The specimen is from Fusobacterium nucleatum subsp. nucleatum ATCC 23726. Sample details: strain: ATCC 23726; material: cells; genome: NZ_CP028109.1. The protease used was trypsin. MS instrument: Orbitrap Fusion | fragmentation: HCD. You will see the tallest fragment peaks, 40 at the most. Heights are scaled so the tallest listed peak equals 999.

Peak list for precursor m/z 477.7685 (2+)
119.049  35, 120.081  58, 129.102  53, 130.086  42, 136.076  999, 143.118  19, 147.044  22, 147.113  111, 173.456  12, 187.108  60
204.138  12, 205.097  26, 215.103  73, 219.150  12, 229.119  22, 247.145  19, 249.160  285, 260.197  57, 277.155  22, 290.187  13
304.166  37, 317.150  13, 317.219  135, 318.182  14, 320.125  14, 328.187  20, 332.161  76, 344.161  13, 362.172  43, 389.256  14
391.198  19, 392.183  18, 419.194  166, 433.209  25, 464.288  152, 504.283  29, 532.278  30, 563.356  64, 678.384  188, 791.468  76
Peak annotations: y1 +K = 147.113, y2 +I = 260.197, y3 +G = 317.219, y4 +F = 464.288, y5 +V = 563.356, y6 +D = 678.384, y7 +L = 791.468, b2 +YL = 277.155, b3 +D = 392.183, y1-18 = 129.102, y1-17 = 130.086, a2 = 249.160, internal-DV-28 = 187.108, internal-FG = 205.097, internal-DV = 215.103, internal-VF-28 = 219.150, internal-LD = 229.119, internal-VF = 247.145, internal-VFG = 304.166, internal-FGI = 318.182, internal-LDV = 328.187, internal-DVF = 362.172, internal-DVFG = 419.194, immonium F = 120.081, immonium Y = 136.076
Proposed sequence: YLDVFGIK [0.99]
Modified residues: none
Formula: C47H71N9O12
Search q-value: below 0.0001
Source protein: Histidine--tRNA ligase (hisS, D5RAA1)
Residues: 242-249
Taxon: Fusobacterium nucleatum
Neutral mass: 953.522 Da